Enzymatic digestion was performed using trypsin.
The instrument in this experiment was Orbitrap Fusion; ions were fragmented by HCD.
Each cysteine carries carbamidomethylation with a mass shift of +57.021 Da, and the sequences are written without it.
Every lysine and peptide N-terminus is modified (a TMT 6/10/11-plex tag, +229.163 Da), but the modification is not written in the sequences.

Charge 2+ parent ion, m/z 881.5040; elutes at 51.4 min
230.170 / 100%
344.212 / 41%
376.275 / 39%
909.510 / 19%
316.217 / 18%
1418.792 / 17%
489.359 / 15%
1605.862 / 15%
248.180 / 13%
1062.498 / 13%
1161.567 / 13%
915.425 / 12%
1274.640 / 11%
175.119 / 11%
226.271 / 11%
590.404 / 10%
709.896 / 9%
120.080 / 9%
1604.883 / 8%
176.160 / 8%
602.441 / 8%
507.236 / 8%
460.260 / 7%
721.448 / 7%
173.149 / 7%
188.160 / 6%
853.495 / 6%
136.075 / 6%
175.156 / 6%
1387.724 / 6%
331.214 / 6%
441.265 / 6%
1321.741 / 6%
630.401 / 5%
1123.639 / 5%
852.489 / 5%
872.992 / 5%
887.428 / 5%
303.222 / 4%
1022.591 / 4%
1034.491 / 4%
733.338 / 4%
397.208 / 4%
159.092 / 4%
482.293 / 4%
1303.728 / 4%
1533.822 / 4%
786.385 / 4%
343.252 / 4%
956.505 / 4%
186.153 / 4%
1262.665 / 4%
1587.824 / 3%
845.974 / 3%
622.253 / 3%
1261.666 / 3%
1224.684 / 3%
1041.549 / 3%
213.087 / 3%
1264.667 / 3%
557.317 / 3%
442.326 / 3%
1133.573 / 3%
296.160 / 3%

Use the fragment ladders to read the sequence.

The precursor m/z of 881.5040 at charge 2+ translates to a neutral mass of 1760.993 Da.

Reading from the C-terminal end, the y series starts at water plus a proton (19.018):
y1 376.275: +357.257 = K(+229.16)
y2 489.359: +113.084 = L/I
y3 590.404: +101.045 = T
y4 721.448: +131.044 = M
y5 852.489: +131.041 = M
y6 909.510: +57.021 = G
y7 1022.591: +113.081 = L/I
y8 1123.639: +101.048 = T
y9 1224.684: +101.045 = T
y10 1321.741: +97.057 = P
y11 1418.792: +97.051 = P
Final y -> MH+: 343.21 = N with the terminal +229.16

With a proton (1.007) as the starting point, the b ladder from the N-terminus reads:
b1 344.212: +343.205 = N with the terminal +229.16
b2 441.265: +97.053 = P
b 853.495: +412.230 = a gap, not read here
b 1041.549: +188.054 = a mass that would fit G + M

matched_peptide = NPPTTIGMMTLK; calculated_mass = 1760.993 Da. These steps cannot tell L from I.

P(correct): 99%
Interpreted peaks: 376.28 [y1]; 489.36 [y2]; 590.40 [y3]; 721.45 [y4]; 852.49 [y5]; 909.51 [y6]; 1022.59 [y7]; 1123.64 [y8]; 1224.68 [y9]; 1321.74 [y10]; 1418.79 [y11]; 709.90 [y11++]; 344.21 [b1]; 441.27 [b2]; 853.50 [b6]; 1041.55 [b8]; 1303.73 [y10-H2O]; 316.22 [a1]; 872.99 [prec-NH3++]; 296.16 [PPT internal]; 397.21 [PPTT internal]; 230.17 [cleaved tag]